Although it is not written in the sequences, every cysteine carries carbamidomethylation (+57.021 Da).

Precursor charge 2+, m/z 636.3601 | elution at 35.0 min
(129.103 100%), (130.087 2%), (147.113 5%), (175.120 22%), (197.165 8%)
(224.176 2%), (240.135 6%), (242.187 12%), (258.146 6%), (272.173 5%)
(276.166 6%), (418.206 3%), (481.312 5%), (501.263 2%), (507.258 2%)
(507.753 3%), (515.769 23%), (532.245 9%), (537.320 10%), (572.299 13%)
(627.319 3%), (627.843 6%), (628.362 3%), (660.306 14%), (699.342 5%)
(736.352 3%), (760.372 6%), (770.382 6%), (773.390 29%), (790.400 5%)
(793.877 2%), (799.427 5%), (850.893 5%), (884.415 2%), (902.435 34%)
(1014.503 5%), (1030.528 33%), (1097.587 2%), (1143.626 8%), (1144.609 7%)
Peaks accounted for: 175.120 is y1 +R; 418.206 is y4 +AGD; 532.245 is y5 +N; 660.306 is y6 +Q; 773.390 is y7 +L; 902.435 is y8 +E; 1030.528 is y9 +K; 515.769 is y9 2+; 1143.626 is y10 +I; 242.187 is b2 +KI; 1097.587 is b10; 884.415 is y8-H2O; 507.258 is y9-NH3 2+; 224.176 is b2-H2O; 481.312 is b4-H2O; 627.843 is precursor-NH3 2+; 240.135 is internal KE-H2O; 258.146 is internal KE
Suggested sequence: KIKELQNAGDR (very strong)
Precursor error: +4.9 ppm; Species: Homo sapiens

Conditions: Derived from Homo sapiens. Experimental condition: material: cell line; strain: PEO1. Digested with trypsin. Fragmentation by HCD.